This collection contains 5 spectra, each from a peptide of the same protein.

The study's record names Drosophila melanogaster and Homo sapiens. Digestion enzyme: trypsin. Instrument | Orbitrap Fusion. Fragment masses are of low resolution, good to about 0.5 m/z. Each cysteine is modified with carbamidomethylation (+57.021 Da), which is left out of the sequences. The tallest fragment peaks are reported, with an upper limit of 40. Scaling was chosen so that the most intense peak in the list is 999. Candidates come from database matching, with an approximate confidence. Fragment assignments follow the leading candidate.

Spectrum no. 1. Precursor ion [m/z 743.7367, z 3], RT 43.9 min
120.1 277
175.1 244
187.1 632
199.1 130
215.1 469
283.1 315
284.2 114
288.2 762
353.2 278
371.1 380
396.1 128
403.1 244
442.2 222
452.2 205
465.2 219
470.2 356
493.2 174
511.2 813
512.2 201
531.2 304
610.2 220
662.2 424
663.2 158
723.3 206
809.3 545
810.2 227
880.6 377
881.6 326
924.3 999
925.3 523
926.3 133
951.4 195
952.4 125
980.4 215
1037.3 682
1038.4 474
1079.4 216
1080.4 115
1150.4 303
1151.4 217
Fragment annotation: Imm-F (120.1); y1 (175.1); a2 (187.1); b2 (215.1); y2 (288.2); b4-18 (353.2); b4 (371.1); y3 (403.1); a5 (442.2); b5-18 (452.2); b5 (470.2); y4 (531.2); y5 (662.2); y5 isotope (663.2); y6 (809.3); y6 isotope (810.2); y15^2 (880.6); y7 (924.3); y7 isotope (925.3); b10 (980.4); y8 (1037.3); y8 isotope (1038.4); b11 (1079.4); b11 isotope (1080.4); y9 (1150.4); y9 isotope (1151.4)
Candidates: {"TLVGVPGQLDVLLDFMQDLR": "99%"}

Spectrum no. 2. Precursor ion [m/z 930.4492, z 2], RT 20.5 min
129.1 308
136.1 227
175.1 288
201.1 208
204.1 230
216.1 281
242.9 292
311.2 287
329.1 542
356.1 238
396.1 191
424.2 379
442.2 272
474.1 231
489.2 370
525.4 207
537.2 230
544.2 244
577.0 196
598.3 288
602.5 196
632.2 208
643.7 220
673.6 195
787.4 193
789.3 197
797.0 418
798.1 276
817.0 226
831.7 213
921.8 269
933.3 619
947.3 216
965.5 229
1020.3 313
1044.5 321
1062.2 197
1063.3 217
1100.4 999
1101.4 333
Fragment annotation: y1 (175.1); b3-18 (311.2); b3 (329.1); b4-18 (424.2); b4 (442.2); b5-18 (537.2); y4 (544.2); y13^2 (817.0); y7 (933.3); y8 (1062.2)
Candidates: {"LNTIIDQENCDQQLR": "99%"}

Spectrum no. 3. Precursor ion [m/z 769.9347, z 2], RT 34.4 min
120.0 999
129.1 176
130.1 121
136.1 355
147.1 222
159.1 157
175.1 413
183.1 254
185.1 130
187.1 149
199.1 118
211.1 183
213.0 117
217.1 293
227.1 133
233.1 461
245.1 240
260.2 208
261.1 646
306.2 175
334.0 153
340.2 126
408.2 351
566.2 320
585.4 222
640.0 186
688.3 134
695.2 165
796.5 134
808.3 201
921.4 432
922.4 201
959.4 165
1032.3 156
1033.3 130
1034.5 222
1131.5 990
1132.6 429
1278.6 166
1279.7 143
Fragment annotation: Imm-F (120.0); y1-18 (129.1); y1 (147.1); a2 (233.1); y2 (260.2); b2 (261.1); b3 (408.2); y10^2 (566.2); y11^2 (640.0); y12^2 (688.3); y6 (695.2); y7 (808.3); y8 (921.4); y8 isotope (922.4); y9 (1034.5); y10 (1131.5); y11 (1278.6)
Candidates: {"YPFPILINSSFIK": "99%"}

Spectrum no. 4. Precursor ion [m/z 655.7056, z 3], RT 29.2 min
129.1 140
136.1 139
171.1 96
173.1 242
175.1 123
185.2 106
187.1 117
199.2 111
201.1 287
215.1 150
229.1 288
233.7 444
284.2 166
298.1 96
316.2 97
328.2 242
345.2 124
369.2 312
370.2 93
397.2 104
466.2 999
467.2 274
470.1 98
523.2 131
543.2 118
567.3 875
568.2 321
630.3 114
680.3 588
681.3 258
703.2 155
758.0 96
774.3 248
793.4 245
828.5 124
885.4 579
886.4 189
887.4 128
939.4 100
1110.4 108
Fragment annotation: y1 (175.1); y3^2 (185.2); a2 (201.1); b2 (229.1); y4^2 (233.7); y5^2 (284.2); b3-18 (298.1); b3 (316.2); y3 (369.2); y3 isotope (370.2); b4-18 or y7^2 (397.2); y4 (466.2); y4 isotope (467.2); b10^2 (523.2); b5 (543.2); y5 (567.3); y5 isotope (568.2); y6 (680.3); y6 isotope (681.3); y7 (793.4); b9-18 (939.4)
Candidates: {"VESVQLSLTSQLITPPPR": "99%"}

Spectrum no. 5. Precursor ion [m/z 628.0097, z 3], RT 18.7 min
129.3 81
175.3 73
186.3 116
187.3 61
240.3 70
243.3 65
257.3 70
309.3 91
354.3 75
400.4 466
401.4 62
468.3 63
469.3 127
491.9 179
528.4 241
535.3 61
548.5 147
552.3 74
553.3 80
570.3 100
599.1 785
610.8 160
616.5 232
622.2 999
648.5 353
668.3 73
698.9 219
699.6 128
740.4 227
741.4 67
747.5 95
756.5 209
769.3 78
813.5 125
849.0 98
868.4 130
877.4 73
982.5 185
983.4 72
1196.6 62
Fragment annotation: b3^2 (129.3); y1 (175.3); b4^2 or b2 (186.3); b3-17 (240.3); b3 (257.3); b4-17 (354.3); y3 (400.4); y3 isotope (401.4); b5-18 (468.3); b5-17 (469.3); y8^2 (491.9); y4 (528.4); y9^2 (548.5); b6-17 (570.3); y10^2 (599.1); p-18^3 (622.2); y11^2 (648.5); b7-18 (668.3); y12^2 (698.9); y6 (740.4); y6 isotope (741.4); y13-18^2 (747.5); y13^2 (756.5); b8-18 (769.3); y14^2 (813.5); y15^2 (849.0); y7 (868.4); y16^2 (877.4); y8 (982.5); y8 isotope (983.4); y10 (1196.6)
Candidates: {"QGANDTVTLNQIVKPQR": "99%"}

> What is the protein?
Integrator complex subunit 7 (defl, Q9VT41, Drosophila melanogaster).

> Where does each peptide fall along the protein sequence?
YPFPILINSSFIK (57-69), TLVGVPGQLDVLLDFMQDLR (247-266), LNTIIDQENCDQQLR (505-519), VESVQLSLTSQLITPPPR (891-908), QGANDTVTLNQIVKPQR (916-932).

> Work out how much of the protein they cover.
8%, that is 83 of 1001 residues.